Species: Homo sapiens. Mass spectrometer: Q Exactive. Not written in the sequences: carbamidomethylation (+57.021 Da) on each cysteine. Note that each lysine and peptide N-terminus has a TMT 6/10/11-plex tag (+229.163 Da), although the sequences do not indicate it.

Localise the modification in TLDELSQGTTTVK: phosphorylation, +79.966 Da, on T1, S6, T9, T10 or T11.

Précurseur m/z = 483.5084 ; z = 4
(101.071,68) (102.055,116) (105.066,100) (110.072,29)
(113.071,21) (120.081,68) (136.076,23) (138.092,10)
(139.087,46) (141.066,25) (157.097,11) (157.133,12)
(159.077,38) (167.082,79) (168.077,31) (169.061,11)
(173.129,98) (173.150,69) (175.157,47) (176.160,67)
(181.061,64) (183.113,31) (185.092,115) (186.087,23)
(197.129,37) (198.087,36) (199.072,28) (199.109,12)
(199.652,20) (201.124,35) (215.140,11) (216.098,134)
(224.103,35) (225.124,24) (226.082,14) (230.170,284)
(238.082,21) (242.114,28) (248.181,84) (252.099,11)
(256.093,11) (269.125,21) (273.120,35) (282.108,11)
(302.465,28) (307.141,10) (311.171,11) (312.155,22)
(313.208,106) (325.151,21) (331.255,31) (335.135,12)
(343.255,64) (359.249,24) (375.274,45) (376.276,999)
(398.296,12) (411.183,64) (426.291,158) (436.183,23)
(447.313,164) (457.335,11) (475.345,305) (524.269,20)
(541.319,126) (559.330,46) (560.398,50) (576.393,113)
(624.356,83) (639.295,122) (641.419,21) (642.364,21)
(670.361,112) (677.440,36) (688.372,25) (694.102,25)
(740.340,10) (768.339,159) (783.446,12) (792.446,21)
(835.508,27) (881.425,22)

T1 is the modified position, so the peptide reads T(+79.97)LDELSQGTTTVK. The modification must be on T1, not on S6, to fit b1 at 411.183, b3 at 639.295 and b4 at 768.339. Localization to T1 is in line with b1 at 411.183, b3 at 639.295 and b4 at 768.339; localization to T9 is not. Judged by b1 at 411.183, b3 at 639.295 and b4 at 768.339, the fit is to T1 and not to T10.

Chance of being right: 99%
Annotated peaks: 101.071 immonium Q, 102.055 immonium E, 141.066 internal-GT-H2O, 159.077 internal-GT, 173.129 internal-LS-CO, 183.113 internal-LS-H2O, 186.087 internal-QG, 198.087 internal-SQ-H2O, 201.124 internal-LS, 216.098 internal-SQ, 230.170 cleaved tag, 273.120 internal-SQG, 359.249 y1-NH3, 376.276 y1, 411.183 b1, 426.291 b2-H3PO4, 457.335 y2-H2O, 475.345 y2, 524.269 b2, 541.319 b3-H3PO4, 576.393 y3, 639.295 b3, 670.361 b4-H3PO4, 677.440 y4, 740.340 a4, 768.339 b4, 783.446 b5-H3PO4, 835.508 y6, 881.425 b5